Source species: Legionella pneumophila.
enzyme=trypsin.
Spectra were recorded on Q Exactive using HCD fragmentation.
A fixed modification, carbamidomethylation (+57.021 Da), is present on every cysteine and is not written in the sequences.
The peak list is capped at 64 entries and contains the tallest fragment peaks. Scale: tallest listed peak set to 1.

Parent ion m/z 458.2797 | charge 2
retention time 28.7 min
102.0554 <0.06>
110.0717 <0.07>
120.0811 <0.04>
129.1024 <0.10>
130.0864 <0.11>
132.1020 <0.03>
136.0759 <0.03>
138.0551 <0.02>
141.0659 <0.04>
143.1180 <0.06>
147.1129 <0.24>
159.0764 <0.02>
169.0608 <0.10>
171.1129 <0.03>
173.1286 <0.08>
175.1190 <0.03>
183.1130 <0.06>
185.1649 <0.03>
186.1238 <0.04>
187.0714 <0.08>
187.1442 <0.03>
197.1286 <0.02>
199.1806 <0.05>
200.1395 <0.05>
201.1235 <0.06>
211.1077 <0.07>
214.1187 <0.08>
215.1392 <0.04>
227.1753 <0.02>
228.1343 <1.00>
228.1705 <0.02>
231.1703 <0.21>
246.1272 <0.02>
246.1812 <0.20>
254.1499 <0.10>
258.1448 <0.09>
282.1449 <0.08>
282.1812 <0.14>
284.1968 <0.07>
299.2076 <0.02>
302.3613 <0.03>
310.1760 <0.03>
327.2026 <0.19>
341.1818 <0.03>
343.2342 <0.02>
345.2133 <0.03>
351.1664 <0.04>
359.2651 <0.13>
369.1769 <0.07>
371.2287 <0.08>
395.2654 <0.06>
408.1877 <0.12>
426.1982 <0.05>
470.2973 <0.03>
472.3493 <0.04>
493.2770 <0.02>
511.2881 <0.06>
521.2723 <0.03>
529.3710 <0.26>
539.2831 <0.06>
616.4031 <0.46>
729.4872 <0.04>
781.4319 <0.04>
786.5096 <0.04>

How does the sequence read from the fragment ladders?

With m/z 458.2797 and charge 2+, the precursor has a neutral mass of 914.545 Da.

From the C-terminus, the y series, with water plus one proton (19.018) as its origin:
y1 147.1129: +128.0951 = K
y2 246.1812: +99.0683 = V
y3 359.2651: +113.0839 = L/I
y4 472.3493: +113.0842 = L/I
y5 529.3710: +57.0217 = G
y6 616.4031: +87.0321 = S
y7 729.4872: +113.0841 = L/I
y8 786.5096: +57.0224 = G
Remainder from the last y ion to MH+: 129.04 = E

Match = EGLSGIIVK, mass (calc.) = 914.544 Da. Note that the steps do not separate L from I.

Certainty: 99%
Interpreted peaks:
147.1129: y(1)
246.1812: y(2)
359.2651: y(3)
472.3493: y(4)
529.3710: y(5)
616.4031: y(6)
729.4872: y(7)
786.5096: y(8)
187.0714: b(2)
129.1024: y(1)-18
130.0864: y(1)-17
228.1705: y(2)-18
169.0608: b(2)-18
282.1449: b(3)-18
369.1769: b(4)-18
426.1982: b(5)-18
539.2831: b(6)-18
102.0554: a(1)
159.0764: a(2)
258.1448: int GLS
284.1968: int GII
371.2287: int LSGI